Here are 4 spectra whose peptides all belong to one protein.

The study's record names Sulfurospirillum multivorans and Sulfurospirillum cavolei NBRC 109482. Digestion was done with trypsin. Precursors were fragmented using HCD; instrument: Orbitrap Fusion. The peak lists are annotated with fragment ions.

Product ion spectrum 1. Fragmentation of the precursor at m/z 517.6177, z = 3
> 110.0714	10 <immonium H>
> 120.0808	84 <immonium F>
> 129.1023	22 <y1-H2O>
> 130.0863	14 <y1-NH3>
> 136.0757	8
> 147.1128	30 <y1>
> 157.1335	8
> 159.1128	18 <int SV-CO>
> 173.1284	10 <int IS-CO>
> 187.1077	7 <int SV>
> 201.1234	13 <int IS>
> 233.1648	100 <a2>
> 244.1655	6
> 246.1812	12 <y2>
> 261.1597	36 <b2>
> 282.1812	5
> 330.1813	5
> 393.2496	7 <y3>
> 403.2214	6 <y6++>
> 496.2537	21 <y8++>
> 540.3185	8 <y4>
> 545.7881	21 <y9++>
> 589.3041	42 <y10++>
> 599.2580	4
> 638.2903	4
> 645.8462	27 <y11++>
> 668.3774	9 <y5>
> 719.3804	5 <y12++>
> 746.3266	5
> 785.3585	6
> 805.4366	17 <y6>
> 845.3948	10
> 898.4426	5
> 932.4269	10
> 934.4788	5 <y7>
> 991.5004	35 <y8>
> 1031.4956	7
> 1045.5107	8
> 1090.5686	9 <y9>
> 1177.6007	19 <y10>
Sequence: LFISVGEHQFFVK
Confidence in the match: 99%

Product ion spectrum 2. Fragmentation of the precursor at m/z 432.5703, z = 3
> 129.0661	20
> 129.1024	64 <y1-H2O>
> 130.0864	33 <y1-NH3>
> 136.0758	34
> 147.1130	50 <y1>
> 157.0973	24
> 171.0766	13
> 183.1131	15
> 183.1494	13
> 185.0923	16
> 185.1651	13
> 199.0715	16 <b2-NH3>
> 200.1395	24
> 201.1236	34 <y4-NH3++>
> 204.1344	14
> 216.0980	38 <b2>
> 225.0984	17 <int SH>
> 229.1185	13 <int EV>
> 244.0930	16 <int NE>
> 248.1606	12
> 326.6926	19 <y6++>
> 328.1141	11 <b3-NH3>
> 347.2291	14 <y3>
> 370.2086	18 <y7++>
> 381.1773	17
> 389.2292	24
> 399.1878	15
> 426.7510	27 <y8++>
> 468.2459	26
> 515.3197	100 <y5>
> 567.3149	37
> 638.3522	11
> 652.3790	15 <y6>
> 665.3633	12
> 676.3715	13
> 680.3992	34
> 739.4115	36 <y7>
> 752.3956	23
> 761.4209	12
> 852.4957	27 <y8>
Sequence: TNEVLSHPASLK
Confidence in the match: 99%

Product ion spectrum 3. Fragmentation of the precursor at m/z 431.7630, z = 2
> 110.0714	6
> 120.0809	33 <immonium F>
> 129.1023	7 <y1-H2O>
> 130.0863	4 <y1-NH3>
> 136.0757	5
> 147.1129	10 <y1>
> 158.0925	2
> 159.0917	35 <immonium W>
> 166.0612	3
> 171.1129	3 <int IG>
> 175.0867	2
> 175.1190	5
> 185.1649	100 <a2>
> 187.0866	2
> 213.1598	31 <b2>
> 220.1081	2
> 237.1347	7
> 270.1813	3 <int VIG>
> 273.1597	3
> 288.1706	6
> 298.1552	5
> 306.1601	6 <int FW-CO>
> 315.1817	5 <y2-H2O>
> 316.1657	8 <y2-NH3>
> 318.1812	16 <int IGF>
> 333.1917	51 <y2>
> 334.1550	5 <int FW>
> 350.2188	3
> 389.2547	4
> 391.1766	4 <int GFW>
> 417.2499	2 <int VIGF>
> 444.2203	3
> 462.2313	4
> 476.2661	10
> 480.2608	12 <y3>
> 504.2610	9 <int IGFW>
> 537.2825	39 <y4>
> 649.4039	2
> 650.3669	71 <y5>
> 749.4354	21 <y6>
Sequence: IVIGFWK
Confidence in the match: 99%

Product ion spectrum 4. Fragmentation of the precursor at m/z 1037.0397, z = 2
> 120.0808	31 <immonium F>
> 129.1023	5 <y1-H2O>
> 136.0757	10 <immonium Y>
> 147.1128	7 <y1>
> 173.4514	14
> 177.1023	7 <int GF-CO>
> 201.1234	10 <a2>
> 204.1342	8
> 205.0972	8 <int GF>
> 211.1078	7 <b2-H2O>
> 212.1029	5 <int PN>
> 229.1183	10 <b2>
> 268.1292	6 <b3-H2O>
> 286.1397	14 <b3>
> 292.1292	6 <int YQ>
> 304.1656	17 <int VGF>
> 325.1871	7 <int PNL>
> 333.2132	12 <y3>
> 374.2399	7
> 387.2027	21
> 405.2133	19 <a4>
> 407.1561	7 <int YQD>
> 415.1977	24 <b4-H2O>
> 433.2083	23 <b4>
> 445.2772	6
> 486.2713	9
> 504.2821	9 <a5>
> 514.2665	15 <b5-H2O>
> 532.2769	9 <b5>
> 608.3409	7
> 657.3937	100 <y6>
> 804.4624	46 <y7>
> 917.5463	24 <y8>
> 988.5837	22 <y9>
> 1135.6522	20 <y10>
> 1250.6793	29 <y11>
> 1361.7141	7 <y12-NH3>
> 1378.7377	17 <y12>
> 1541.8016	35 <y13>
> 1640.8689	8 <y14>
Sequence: EVGFVYQDFALFPNLSVK
Confidence in the match: 99%

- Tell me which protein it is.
  Molybdenum transport ATP-binding protein ModC (SMUL_2867, A0AA86APM6, Sulfurospirillum multivorans).

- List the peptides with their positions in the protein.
  EVGFVYQDFALFPNLSVK (74-91), TNEVLSHPASLK (214-225), LFISVGEHQFFVK (286-298), IVIGFWK (315-321).

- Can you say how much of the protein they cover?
  50 of 327 residues (15%).